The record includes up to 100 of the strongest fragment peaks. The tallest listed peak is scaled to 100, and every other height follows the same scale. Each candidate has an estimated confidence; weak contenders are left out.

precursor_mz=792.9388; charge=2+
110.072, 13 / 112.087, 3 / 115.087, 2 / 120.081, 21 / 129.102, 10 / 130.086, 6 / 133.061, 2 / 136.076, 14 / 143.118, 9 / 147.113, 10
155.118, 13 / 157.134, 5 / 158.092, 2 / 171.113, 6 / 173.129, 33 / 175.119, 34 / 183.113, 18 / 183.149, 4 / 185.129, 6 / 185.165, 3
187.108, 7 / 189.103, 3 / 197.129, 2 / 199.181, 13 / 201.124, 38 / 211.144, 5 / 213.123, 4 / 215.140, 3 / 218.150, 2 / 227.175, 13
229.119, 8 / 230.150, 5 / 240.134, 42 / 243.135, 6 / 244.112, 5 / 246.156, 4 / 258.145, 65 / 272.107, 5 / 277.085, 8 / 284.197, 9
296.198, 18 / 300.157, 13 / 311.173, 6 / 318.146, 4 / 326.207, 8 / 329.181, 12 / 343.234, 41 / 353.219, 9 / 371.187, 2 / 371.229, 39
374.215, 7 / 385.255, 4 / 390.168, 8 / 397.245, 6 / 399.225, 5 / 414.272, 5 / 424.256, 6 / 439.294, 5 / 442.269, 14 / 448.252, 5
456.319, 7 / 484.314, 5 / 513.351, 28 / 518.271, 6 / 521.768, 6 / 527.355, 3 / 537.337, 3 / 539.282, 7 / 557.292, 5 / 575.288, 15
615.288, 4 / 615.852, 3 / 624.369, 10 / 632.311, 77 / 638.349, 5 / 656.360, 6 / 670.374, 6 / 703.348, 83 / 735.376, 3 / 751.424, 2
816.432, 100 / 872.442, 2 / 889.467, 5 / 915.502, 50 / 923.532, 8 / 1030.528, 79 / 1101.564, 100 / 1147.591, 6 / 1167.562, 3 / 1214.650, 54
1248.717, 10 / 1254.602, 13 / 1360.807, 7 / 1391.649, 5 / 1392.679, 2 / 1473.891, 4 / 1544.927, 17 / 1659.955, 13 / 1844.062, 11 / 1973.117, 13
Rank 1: LSGLLADVLAGGGSGAAR
Conf.: 99%
Modified residues: none | Chemical formula: C67H117N21O23 | Theoretical neutral mass: 1583.8631 Da | Bonds covered: 14 of 17 | Order taken from the database: L1-S2, G13-S14, G15-A16
Fragment assignments: {"imm(R-NH3)": 112.09, "internal GL-CO": 143.12, "internal LA-CO": 157.13, "y1-NH3": 158.09, "internal GL": 171.11, "a2": 173.13, "y1": 175.12, "b2-H2O": 183.11, "internal LA": 185.13, "internal LL-CO": 199.18, "b2": 201.12, "internal LL": 227.18, "a3": 230.15, "b3-H2O": 240.13, "y2": 246.16, "b3": 258.15, "internal GLL": 284.20, "internal LAD": 300.16, "a4": 343.23, "b4-H2O": 353.22, "b4": 371.23, "y4": 374.22, "internal LADV": 399.23, "a5": 456.32, "b5": 484.31, "y6": 518.27, "b6-H2O": 537.34, "y7": 575.29, "y8-NH3": 615.29, "y8": 632.31, "b7": 670.37, "y9": 703.35, "y10": 816.43, "y11": 915.50, "y12": 1030.53, "y13": 1101.56, "y14": 1214.65}

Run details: Organisms in this study: Spodoptera frugiperda and Trichoplusia ni. Cleaved with trypsin. The software merged each recognised isotope cluster into one peak at charge 1.